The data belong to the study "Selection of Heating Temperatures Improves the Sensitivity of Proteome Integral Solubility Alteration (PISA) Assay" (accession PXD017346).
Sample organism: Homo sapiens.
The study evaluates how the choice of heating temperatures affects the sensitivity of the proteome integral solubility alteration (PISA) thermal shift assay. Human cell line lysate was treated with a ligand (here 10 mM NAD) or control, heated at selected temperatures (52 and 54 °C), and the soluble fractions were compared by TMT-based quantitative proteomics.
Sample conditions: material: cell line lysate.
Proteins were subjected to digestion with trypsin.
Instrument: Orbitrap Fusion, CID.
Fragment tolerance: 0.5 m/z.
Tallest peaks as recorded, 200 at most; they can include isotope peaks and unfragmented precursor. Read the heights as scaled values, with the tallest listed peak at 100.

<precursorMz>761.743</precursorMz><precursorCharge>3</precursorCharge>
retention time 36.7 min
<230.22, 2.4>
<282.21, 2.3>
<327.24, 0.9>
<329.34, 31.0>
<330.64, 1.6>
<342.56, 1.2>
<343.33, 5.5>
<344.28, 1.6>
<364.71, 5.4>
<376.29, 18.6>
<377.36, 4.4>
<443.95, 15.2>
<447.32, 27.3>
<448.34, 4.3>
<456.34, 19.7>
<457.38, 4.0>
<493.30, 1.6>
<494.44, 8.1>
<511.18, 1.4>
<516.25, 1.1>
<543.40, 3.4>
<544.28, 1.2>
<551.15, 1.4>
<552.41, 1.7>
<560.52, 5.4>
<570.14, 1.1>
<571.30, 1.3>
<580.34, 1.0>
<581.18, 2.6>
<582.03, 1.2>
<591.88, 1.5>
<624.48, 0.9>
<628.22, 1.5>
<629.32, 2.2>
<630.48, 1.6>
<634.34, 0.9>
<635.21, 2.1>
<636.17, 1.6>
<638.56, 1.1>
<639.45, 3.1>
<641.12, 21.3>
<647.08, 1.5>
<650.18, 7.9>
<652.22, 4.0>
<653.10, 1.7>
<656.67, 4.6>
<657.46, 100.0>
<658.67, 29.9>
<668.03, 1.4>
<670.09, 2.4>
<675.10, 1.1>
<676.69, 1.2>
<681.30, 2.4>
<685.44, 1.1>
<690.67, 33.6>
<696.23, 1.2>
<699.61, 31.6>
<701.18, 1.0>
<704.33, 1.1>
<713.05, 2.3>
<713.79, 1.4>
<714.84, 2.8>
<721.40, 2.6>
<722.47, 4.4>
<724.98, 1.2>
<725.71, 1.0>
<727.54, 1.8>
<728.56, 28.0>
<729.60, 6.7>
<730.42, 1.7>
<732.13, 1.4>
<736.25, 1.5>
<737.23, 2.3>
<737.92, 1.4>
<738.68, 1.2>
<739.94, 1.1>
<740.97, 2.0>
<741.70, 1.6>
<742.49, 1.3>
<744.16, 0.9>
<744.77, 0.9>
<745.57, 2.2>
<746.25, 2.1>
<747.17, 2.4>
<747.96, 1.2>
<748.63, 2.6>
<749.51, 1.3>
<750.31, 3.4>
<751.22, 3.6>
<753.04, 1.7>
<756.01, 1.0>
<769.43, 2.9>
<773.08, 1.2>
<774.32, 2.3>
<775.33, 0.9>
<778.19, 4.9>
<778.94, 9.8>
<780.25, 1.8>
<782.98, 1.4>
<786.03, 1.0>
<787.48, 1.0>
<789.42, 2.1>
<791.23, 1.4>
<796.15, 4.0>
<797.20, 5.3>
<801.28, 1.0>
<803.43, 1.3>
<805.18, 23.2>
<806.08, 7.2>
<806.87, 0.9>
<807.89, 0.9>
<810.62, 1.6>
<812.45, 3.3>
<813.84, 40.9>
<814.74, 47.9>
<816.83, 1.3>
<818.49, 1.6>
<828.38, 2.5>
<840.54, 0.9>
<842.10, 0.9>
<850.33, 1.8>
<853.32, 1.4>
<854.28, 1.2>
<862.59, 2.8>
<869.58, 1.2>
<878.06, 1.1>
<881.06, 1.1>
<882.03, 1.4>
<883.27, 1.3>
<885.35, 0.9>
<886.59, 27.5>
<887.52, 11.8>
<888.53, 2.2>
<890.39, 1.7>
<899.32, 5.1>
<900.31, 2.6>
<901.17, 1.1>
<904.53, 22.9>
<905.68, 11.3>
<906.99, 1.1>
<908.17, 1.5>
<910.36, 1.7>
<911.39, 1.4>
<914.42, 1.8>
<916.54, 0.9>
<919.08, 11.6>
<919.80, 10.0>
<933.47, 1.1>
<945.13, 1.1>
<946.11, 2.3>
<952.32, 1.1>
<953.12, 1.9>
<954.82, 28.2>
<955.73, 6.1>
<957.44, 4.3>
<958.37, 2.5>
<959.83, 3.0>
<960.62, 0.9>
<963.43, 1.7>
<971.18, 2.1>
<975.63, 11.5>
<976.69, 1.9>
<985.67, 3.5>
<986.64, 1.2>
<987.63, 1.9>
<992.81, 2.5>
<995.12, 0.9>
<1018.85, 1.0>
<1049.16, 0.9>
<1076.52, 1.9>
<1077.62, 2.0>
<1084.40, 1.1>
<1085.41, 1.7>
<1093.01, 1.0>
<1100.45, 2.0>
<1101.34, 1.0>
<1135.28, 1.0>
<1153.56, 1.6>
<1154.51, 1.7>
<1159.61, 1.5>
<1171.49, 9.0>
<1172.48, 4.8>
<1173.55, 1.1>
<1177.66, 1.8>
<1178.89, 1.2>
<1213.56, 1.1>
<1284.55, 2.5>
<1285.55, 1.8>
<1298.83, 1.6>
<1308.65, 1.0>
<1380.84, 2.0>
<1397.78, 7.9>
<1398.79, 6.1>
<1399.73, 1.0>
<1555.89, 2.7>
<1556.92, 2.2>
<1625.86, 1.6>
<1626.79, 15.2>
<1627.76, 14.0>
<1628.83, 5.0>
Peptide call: (tmt)-IISNASC(cam)TTNC(triox)LAPLAK(tmt)
Estimated confidence: 80%
Labelled peaks: 329.34 y4++ or b4++, 343.33 b1, 376.29 y1, 377.36 y1 M+1, 447.32 y2, 448.34 y2 M+1, 456.34 b2, 457.38 b2 M+1, 560.52 y3, 657.46 y4 or b4, 728.56 y5 or b5, 805.18 b13-H2O++ or y13-H2O++, 813.84 y13++ or b13++, 919.08 b15++, 954.82 b16++, 957.44 b7-H2O, 958.37 b7-H2O M+1, 971.18 y16++, 975.63 b7 or y7-NH3, 1626.79 y13 or b13